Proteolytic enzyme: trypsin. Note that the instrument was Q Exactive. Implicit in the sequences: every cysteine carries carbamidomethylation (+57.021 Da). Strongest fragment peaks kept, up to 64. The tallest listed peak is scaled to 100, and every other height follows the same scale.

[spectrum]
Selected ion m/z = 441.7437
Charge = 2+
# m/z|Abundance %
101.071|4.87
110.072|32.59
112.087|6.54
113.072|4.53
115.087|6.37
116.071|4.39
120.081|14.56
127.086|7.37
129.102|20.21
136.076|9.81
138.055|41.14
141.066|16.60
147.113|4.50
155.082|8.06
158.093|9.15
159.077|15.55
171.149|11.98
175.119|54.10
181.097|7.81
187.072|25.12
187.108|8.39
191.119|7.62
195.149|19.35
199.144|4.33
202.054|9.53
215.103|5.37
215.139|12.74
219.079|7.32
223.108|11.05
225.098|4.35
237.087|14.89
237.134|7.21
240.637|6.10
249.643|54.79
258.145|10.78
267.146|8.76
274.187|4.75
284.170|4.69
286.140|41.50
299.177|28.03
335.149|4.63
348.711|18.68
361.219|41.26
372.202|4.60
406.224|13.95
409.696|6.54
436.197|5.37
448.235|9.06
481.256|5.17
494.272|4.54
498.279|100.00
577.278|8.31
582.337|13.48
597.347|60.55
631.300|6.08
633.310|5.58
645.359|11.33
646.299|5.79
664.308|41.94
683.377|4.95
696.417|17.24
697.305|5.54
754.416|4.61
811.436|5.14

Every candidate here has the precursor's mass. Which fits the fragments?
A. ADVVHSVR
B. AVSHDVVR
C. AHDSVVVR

The answer is ADVVHSVR, option A.

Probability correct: 0.99
Annotated peaks:
- 110.072: imm H
- 112.087: imm R-NH3
- 158.093: y1-NH3
- 159.077: a2
- 171.149: int(VV-CO)
- 175.119: y1
- 187.072: b2
- 187.108: int(SV)
- 199.144: int(VV)
- 215.103: int(DV)
- 225.098: int(HS)
- 237.134: int(VH)
- 240.637: y4-H2O^2+
- 249.643: y4^2+
- 258.145: a3
- 274.187: y2
- 286.140: b3
- 299.177: y5^2+
- 348.711: y6^2+
- 361.219: y3
- 406.224: y7^2+
- 481.256: y4-NH3
- 498.279: y4
- 597.347: y5
- 696.417: y6
- 811.436: y7